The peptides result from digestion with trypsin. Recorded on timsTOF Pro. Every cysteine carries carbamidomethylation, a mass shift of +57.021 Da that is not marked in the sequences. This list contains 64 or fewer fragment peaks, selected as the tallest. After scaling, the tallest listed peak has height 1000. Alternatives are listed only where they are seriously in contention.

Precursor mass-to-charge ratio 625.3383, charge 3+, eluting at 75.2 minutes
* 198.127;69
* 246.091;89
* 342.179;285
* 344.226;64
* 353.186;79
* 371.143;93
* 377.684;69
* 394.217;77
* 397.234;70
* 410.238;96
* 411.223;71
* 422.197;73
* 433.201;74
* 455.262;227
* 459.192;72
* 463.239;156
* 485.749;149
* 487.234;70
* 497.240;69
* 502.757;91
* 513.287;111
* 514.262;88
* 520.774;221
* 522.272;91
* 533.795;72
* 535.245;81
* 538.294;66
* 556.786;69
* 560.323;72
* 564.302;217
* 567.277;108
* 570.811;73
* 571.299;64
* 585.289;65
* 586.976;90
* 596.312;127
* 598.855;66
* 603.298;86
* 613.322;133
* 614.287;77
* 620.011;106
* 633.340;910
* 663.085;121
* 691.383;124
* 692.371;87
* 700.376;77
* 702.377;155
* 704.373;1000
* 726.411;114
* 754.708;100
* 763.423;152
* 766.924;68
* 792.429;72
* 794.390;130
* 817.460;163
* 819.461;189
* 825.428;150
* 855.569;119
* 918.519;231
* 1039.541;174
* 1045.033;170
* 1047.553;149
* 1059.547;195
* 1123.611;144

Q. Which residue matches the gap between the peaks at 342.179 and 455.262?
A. Gap 113.083: leucine or isoleucine (L/I), residue mass 113.084.

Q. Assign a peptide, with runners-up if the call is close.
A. VNQIGTLTETIAAVNMAK (high)

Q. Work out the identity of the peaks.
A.
mz,ion
463.239,y4
633.340,y6
704.373,y7
817.460,y8
918.519,y9
1047.553,y10
766.924,y15++
342.179,b3
455.262,b4
613.322,b6
726.411,b7
596.312,b6-NH3
1039.541,b10-H2O
246.091,int NM

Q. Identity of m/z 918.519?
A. m/z 918.519 = y9; the last 9 residues (TIAAVNMAK), charge 1+.

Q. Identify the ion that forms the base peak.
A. Ion: y7. m/z: 704.373. Corresponds to the last 7 residues (AAVNMAK), charge 1+.

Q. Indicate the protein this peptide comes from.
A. Enolase (eno, A5FN12), residues 342 to 359.